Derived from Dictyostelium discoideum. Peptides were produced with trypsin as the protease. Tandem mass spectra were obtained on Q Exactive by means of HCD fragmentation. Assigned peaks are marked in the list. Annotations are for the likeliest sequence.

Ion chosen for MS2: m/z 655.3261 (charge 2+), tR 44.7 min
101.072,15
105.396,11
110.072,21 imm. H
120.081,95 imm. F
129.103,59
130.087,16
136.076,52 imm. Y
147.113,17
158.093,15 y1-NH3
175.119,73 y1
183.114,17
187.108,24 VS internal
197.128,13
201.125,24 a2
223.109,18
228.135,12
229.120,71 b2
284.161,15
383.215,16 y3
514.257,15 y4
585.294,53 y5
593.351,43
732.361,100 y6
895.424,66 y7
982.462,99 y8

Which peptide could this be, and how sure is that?
LDVSYFAMAHR
Probability: 99%

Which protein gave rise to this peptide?
Vacuolin-B (vacB, Q54WZ2), residues 89 to 99.

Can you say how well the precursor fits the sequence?
The theoretical value, m/z 655.3215, yields a relative error of +7.0 ppm.